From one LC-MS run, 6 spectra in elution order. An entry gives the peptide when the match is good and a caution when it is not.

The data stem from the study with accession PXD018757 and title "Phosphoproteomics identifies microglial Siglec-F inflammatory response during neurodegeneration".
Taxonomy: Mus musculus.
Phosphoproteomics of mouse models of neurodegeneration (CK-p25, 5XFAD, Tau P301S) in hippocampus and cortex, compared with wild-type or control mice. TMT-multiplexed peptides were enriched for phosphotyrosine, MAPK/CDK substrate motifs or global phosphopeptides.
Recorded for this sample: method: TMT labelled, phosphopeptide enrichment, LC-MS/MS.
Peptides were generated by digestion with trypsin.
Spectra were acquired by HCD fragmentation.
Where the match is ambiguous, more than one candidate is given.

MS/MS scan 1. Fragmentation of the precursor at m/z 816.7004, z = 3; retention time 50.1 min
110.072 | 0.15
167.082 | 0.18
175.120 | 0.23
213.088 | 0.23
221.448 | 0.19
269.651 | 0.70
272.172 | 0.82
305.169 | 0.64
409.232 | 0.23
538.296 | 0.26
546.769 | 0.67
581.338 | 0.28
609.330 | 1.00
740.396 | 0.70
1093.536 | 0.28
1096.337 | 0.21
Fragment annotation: 175.120 (y1 +R) | 272.172 (y2 +P) | 409.232 (y3 +H) | 740.396 (y6 +PPH) | 538.296 (b4) | 269.651 (b4²⁺) | 609.330 (b5 +A) | 305.169 (b5²⁺) | 546.769 (y10-H3PO4²⁺) | 581.338 (a5) | 213.088 (int PD) | 110.072 (Imm-H)
Best candidate: [+229.1629]-GGHGAINS[+79.9663]PSAPDAS[+79.9663]PPHHPR (70%); else [+229.1629]-GGHGAINSPS[+79.9663]APDAS[+79.9663]PPHHPR (15%)
The doubt is over which residue is modified.
Neutral mass: 2447.079 Da

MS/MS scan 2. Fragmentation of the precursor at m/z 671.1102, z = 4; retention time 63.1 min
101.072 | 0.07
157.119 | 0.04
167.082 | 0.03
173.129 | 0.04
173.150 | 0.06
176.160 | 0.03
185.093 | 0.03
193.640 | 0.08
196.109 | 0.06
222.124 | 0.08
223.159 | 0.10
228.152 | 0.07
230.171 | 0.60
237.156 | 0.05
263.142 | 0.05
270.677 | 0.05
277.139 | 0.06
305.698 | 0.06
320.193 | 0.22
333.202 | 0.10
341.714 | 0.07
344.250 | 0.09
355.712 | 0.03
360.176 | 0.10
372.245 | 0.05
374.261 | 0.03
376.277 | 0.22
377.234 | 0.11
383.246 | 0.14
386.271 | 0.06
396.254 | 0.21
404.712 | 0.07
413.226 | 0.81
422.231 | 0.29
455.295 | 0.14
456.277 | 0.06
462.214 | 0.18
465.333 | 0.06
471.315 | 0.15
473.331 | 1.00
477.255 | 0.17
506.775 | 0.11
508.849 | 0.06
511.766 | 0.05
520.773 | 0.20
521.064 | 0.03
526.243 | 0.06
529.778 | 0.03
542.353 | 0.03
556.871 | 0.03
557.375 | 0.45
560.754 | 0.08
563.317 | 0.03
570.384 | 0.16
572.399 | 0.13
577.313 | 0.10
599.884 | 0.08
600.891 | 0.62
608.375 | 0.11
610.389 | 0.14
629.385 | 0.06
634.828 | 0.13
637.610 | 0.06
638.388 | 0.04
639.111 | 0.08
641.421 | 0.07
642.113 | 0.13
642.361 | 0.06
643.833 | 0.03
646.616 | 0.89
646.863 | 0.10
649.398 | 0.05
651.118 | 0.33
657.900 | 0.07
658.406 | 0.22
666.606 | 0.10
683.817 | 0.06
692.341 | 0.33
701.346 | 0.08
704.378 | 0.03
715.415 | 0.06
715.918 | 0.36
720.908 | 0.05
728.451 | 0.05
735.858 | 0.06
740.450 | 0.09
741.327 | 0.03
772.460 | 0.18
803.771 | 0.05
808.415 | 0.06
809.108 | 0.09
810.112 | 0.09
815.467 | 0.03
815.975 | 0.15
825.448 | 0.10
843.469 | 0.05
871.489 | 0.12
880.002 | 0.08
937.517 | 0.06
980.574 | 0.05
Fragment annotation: 376.277 (y1 +K[+229.1629]) | 473.331 (y2 +P) | 572.399 (y3 +V) | 465.333 (y4²⁺ +K[+229.1629]) | 508.849 (y5²⁺ +S) | 557.375 (y6²⁺ +P) | 600.891 (y7²⁺ +S) | 658.406 (y8²⁺ +D) | 715.918 (y9²⁺ +D) | 772.460 (y10²⁺ +L) | 815.975 (y11²⁺ +S) | 880.002 (y12²⁺ +Q) | 937.517 (y13²⁺ +D) | 386.271 (b1 +[+229.1629]-R) | 193.640 (b1²⁺) | 277.139 (b2²⁺ +S[+79.9663]) | 462.214 (b6²⁺) | 526.243 (b7²⁺ +Q) | 683.817 (b10²⁺ +SLD) | 741.327 (b11²⁺ +D) | 649.398 (y8-H2O²⁺) | 871.489 (y12-NH3²⁺) | 455.295 (b2-H3PO4) | 228.152 (b2-H3PO4²⁺) | 320.193 (b4-H3PO4²⁺) | 360.176 (b4-H2O²⁺) | 355.712 (b5-H3PO4²⁺) | 825.448 (b6-H3PO4) | 413.226 (b6-H3PO4²⁺) | 477.255 (b7-H3PO4²⁺) | 520.773 (b8-H3PO4²⁺) | 560.754 (b8-H2O²⁺) | 577.313 (b9-H3PO4²⁺) | 634.828 (b10-H3PO4²⁺) | 692.341 (b11-H3PO4²⁺) | 735.858 (b12-H3PO4²⁺) | 646.616 (precursor-H3PO4⁴⁺) | 666.606 (precursor-H2O⁴⁺) | 167.082 (int PS-H2O) | 185.093 (int PS) | 542.353 (int PSK[+229.1629]) | 629.385 (int SPSK[+229.1629]) | 641.421 (int PSK[+229.1629]V) | 101.072 (Imm-Q) | 230.171 (intact tag) | 646.863 (precursor-H3PO4⁴⁺ isotope)
Best candidate: [+229.1629]-RS[+79.9663]PSADQSLDDSPSK[+229.1629]VPK[+229.1629] (80%); else [+229.1629]-RSPS[+79.9663]ADQSLDDSPSK[+229.1629]VPK[+229.1629] (20%)
The doubt is over which residue is modified.
Neutral mass: 2680.412 Da

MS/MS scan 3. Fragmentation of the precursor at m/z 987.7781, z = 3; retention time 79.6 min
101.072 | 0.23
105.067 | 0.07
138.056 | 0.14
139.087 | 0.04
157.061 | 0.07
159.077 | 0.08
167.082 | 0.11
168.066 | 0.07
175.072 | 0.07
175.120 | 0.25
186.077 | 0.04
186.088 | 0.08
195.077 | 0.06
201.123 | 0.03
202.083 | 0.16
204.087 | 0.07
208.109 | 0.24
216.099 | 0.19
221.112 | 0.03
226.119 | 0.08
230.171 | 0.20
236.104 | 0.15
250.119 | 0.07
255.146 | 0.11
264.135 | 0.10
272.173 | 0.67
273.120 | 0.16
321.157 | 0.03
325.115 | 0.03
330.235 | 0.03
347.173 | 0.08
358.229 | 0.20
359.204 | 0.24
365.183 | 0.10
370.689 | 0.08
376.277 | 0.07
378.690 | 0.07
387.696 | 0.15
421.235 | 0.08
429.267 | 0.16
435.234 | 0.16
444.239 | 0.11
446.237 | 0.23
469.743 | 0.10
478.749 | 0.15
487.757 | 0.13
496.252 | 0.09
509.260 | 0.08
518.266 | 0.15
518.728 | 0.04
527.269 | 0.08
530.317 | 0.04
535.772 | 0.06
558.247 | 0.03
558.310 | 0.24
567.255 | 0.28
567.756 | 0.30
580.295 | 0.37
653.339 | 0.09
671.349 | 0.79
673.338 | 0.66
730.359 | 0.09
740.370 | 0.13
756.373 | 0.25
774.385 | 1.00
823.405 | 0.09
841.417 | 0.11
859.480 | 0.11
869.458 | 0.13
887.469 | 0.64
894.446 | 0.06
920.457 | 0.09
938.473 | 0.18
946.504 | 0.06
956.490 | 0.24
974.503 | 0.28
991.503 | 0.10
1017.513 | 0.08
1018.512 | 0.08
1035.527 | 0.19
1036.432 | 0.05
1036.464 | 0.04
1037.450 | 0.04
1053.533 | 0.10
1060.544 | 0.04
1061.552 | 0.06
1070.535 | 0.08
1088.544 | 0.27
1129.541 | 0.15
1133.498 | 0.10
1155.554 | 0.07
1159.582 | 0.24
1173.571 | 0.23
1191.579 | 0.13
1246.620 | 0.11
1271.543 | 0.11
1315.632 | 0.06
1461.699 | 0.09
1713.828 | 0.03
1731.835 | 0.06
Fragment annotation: 175.120 (y1 +R) | 272.173 (y2 +P) | 359.204 (y3 +S) | 446.237 (y4 +S) | 671.349 (y6 +PQ) | 518.728 (y9²⁺ +PTS[+79.9663]) | 1133.498 (y10 +P) | 567.255 (y10²⁺) | 358.229 (b1 +[+229.1629]-Q) | 429.267 (b2 +A) | 558.310 (b3 +E) | 673.338 (b4 +D) | 774.385 (b5 +T) | 887.469 (b6 +I) | 974.503 (b7 +S) | 1088.544 (b8 +N) | 1159.582 (b9 +A) | 1246.620 (b10 +S) | 1461.699 (b12 +SQ) | 255.146 (y2-NH3) | 653.339 (y6-H2O) | 740.370 (y7-H3PO4) | 370.689 (y7-H3PO4²⁺) | 841.417 (y8-H3PO4) | 938.473 (y9-H3PO4) | 469.743 (y9-H3PO4²⁺) | 1035.527 (y10-H3PO4) | 518.266 (y10-H3PO4²⁺) | 558.247 (y10-H2O²⁺) | 756.373 (b5-H2O) | 869.458 (b6-H2O) | 956.490 (b7-H2O) | 1070.535 (b8-H2O) | 1315.632 (b11-H2O) | 330.235 (a1) | 530.317 (a3) | 859.480 (a6) | 946.504 (a7) | 1060.544 (a8) | 157.061 (int SS-H2O) | 159.077 (int AS) | 175.072 (int SS) | 186.088 (int NA) | 201.123 (int IS) | 202.083 (int SN) | 216.099 (int SQ) | 226.119 (int PQ) | 273.120 (int SNA) | 101.072 (Imm-Q) | 230.171 (intact tag) | 567.756 (y10²⁺ isotope)
Best candidate: [+229.1629]-QAEDTISNASSQLSS[+79.9663]PPTS[+79.9663]PQSSPR (90%); else [+229.1629]-QAEDTISNASSQLS[+79.9663]SPPTS[+79.9663]PQSSPR (10%)
The doubt is over which residue is modified.
Neutral mass: 2960.312 Da

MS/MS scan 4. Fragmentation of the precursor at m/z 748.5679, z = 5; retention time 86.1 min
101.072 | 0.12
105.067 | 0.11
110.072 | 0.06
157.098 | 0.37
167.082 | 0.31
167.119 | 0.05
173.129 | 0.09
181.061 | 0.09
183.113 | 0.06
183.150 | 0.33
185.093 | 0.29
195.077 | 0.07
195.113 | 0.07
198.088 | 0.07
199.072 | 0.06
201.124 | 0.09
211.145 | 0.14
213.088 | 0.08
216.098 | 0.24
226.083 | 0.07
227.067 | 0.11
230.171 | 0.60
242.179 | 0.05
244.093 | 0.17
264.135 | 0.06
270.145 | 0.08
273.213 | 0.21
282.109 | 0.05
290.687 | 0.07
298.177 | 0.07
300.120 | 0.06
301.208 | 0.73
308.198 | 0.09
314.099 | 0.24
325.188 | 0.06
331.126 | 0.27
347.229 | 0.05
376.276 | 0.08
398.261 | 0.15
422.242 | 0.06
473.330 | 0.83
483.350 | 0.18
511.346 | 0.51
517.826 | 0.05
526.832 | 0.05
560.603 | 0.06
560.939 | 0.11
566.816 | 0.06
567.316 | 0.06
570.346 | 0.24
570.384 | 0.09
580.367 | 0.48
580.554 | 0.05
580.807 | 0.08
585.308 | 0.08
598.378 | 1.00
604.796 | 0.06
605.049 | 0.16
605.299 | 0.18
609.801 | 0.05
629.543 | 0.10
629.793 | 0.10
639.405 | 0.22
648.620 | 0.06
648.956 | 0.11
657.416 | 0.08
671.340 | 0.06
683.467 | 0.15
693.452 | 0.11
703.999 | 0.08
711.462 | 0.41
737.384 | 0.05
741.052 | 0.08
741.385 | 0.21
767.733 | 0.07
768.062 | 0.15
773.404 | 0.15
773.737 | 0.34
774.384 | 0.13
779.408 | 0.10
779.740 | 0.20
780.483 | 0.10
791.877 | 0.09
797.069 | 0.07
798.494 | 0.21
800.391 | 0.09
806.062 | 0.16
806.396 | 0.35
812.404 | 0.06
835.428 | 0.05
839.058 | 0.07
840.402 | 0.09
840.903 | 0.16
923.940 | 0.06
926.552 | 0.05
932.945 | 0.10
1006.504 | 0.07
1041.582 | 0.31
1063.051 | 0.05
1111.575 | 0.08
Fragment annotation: 376.276 (y1 +K[+229.1629]) | 473.330 (y2 +P) | 737.384 (y4 +PS[+79.9663]) | 301.208 (b1 +[+229.1629]-A) | 398.261 (b2 +P) | 511.346 (b3 +I) | 598.378 (b4 +S) | 711.462 (b5 +L) | 798.494 (b6 +S) | 926.552 (b7 +Q) | 1041.582 (b8 +D) | 639.405 (y4-H3PO4) | 526.832 (y7-H3PO4²⁺) | 566.816 (y7-H2O²⁺) | 580.367 (b4-H2O) | 693.452 (b5-H2O) | 780.483 (b6-H2O) | 273.213 (a1) | 483.350 (a3) | 570.384 (a4) | 683.467 (a5) | 298.177 (int PIS) | 308.198 (int PPL) | 325.188 (int PLN) | 331.126 (int SQD) | 422.242 (int PPLN) | 101.072 (Imm-Q) | 230.171 (intact tag) | 567.316 (y7-H2O²⁺ isotope)
Best candidate: [+229.1629]-APISLSQDPS[+79.9663]PPLNGSTTSC[+57.0215]GPDRRTPS[+79.9663]PK[+229.1629] (40%); else [+229.1629]-APISLSQDPS[+79.9663]PPLNGSTTSC[+57.0215]GPDRRT[+79.9663]PSPK[+229.1629] (10%); else [+229.1629]-APISLSQDPSPPLNGSTTSC[+57.0215]GPDRRT[+79.9663]PS[+79.9663]PK[+229.1629] (10%); else [+229.1629]-APISLSQDPSPPLNGS[+79.9663]TTSC[+57.0215]GPDRRTPS[+79.9663]PK[+229.1629] (5%); else something else (35%)
The doubt is over which residue is modified.
Neutral mass: 3737.803 Da

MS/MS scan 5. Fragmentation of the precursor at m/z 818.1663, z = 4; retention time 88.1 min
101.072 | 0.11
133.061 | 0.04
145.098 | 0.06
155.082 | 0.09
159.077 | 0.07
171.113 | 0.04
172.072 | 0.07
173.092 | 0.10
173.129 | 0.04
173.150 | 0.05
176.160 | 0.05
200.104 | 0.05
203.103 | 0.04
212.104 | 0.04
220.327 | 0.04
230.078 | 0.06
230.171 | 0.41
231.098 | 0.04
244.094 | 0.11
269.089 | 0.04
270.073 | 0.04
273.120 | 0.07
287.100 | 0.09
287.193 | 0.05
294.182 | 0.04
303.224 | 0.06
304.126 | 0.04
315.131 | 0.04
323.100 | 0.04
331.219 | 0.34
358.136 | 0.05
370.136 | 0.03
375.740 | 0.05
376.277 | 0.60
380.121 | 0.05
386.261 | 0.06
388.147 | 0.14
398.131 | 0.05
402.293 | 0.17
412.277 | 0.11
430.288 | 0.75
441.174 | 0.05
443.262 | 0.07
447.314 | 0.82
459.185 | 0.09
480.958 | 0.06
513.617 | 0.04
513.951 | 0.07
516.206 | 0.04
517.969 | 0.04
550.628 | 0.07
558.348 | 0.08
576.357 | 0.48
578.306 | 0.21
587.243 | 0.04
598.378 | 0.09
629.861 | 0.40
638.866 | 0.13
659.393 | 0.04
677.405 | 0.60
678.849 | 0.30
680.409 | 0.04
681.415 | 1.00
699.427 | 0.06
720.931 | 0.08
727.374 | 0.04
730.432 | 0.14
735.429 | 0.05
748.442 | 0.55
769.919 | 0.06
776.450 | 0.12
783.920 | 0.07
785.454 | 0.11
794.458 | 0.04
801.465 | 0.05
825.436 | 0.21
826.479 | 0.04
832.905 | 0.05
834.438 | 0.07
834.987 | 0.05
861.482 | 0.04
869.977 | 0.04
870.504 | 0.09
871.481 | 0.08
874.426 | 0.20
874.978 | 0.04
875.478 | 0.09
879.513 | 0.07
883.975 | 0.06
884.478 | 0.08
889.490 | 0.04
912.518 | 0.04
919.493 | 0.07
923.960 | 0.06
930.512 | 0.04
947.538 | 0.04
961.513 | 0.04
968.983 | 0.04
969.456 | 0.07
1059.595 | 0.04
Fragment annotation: 376.277 (y1 +K[+229.1629]) | 447.314 (y2 +A) | 576.357 (y3 +E) | 677.405 (y4 +T) | 748.442 (y5 +A) | 947.538 (y7 +QA) | 331.219 (b1 +[+229.1629]-T) | 430.288 (b2 +V) | 598.378 (b4 +PA) | 832.905 (b13²⁺) | 558.348 (y3-H2O) | 659.393 (y4-H2O) | 730.432 (y5-H2O) | 801.465 (y6-H2O) | 930.512 (y7-NH3) | 412.277 (b2-H2O) | 681.415 (b5-H3PO4) | 678.849 (b11-H3PO4²⁺) | 727.374 (b12-H3PO4²⁺) | 783.920 (b13-H3PO4²⁺) | 834.438 (b14-H3PO4²⁺) | 874.426 (b14-H2O²⁺) | 883.975 (b15-H3PO4²⁺) | 923.960 (b15-H2O²⁺) | 919.493 (b16-H3PO4²⁺) | 303.224 (a1) | 402.293 (a2) | 145.098 (int AT-CO) | 155.082 (int AT-H2O) | 159.077 (int TG) | 171.113 (int VA) | 172.072 (int GN) | 173.092 (int AT) | 200.104 (int QA) | 203.103 (int TE-CO) | 230.078 (int ND) | 231.098 (int TE) | 244.094 (int DQ) | 273.120 (int TGN) | 287.100 (int GND) | 315.131 (int DQA) | 358.136 (int NDQ) | 388.147 (int TGND) | 101.072 (Imm-Q) | 230.171 (intact tag) | 884.478 (b15-H3PO4²⁺ isotope)
Best candidate: [+229.1629]-TVPAT[+79.9663]PPRTGS[+79.9663]PLTVATGNDQAATEAK[+229.1629] (65%); else [+229.1629]-TVPATPPRT[+79.9663]GS[+79.9663]PLTVATGNDQAATEAK[+229.1629] (25%); else [+229.1629]-TVPAT[+79.9663]PPRT[+79.9663]GSPLTVATGNDQAATEAK[+229.1629] (5%)
The doubt is over which residue is modified.
Neutral mass: 3268.636 Da

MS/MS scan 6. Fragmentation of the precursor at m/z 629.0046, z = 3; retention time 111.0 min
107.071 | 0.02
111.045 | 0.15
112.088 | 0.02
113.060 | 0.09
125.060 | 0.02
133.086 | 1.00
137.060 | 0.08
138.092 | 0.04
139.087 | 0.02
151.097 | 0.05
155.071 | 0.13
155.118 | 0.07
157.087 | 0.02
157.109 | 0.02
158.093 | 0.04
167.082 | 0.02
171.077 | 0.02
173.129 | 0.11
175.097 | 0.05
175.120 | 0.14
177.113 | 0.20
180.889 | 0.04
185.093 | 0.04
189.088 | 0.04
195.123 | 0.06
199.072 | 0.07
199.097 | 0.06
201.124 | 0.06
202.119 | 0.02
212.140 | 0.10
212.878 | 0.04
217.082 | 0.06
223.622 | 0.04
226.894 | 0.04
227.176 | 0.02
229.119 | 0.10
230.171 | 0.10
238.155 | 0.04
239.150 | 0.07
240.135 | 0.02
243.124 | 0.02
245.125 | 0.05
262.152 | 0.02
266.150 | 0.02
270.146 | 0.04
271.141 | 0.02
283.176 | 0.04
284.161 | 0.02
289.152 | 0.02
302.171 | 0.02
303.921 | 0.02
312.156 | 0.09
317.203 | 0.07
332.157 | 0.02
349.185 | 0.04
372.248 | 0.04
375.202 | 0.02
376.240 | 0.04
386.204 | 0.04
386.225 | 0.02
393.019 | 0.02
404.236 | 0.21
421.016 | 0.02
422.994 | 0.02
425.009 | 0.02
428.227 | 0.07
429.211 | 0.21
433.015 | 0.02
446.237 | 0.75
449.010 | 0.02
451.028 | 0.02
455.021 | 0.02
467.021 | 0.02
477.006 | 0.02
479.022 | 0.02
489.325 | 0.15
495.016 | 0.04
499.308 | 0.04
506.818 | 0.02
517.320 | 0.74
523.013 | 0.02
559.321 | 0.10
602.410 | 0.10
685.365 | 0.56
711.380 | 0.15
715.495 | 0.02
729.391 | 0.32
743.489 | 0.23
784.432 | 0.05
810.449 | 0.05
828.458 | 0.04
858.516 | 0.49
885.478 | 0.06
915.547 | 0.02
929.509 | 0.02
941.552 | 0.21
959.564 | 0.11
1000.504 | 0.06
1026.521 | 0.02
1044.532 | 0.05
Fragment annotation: 175.120 (y1 +R) | 262.152 (y2 +S) | 349.185 (y3 +S) | 175.097 (y3²⁺) | 446.237 (y4 +P) | 223.622 (y4²⁺) | 559.321 (y5 +I) | 317.203 (b1 +[+229.1629]-S) | 404.236 (b2 +S) | 517.320 (b3 +L) | 743.489 (b5 +LL) | 858.516 (b6 +D) | 959.564 (b7 +T) | 157.109 (y1-H2O) | 158.093 (y1-NH3) | 245.125 (y2-NH3) | 332.157 (y3-NH3) | 428.227 (y4-H2O) | 429.211 (y4-NH3) | 729.391 (y7-H3PO4) | 828.458 (y8-H3PO4) | 929.509 (y9-H3PO4) | 1044.532 (y10-H3PO4) | 386.225 (b2-H2O) | 499.308 (b3-H2O) | 941.552 (b7-H2O) | 376.240 (a2) | 489.325 (a3) | 715.495 (a5) | 167.082 (int PS-H2O) | 173.129 (int SL-CO) | 185.093 (int PS) | 189.088 (int DT-CO) | 199.072 (int DT-H2O) | 201.124 (int SL) | 217.082 (int DT) | 227.176 (int LL) | 229.119 (int LD) | 284.161 (int TVT-H2O) | 302.171 (int TVT) | 112.088 (Imm-R-NH3) | 230.171 (intact tag)
Best candidate: [+229.1629]-SSLLLDTVTS[+79.9663]IPSSR (50%); else [+229.1629]-SSLLLDTVT[+79.9663]SIPSSR (45%)
The doubt is over which residue is modified.
Neutral mass: 1883.992 Da